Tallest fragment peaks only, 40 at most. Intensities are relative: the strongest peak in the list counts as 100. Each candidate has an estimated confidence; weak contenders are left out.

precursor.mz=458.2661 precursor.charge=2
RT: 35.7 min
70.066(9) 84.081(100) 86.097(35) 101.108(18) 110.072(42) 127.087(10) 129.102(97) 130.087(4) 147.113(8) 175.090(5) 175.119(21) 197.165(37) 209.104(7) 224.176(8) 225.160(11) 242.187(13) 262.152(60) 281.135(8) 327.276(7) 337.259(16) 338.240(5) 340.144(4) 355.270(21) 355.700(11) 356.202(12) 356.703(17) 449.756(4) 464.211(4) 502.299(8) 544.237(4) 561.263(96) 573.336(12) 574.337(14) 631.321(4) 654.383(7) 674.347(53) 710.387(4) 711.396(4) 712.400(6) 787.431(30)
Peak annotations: y1+ +R (175.12); y2+ +S (262.15); y4+ +SD (464.21); y5+ +P (561.26); y5++ (281.14); y6+ +L (674.35); y7+ +L (787.43); b2+ +KL (242.19); b3+ +L (355.27); b6+ +PSD (654.38); y5-NH3+ (544.24); b2-H2O+ (224.18); b2-NH3+ (225.16); b3-H2O+ (337.26); b3-NH3+ (338.24); a1+ (101.11); a3+ (327.28); precursor-NH3++ (449.76); imm P (70.07); imm K-NH3 (84.08); imm L/I (86.10)
Rank 1: KLLPSDSR (prob. 99%)
Modified residues: none | Monoisotopic mass: 914.5185 Da | Matched intensity: 63% | Bond coverage: 6 of 7 | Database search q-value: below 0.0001 | Neutral mass: 914.518 Da | Order not shown by the fragments: S5-D6

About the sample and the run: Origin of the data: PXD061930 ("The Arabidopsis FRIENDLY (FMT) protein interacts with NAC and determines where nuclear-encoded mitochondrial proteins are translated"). Derived from Arabidopsis thaliana. Conditions of this sample: material: seedlings; time: 8 days growth, 6 h biotin labelling; medium: liquid medium; extract: streptavidin-purified biotinylated proteins, on-bead trypsin digest. Protein digestion was performed with trypsin. The instrument used was Q Exactive Plus.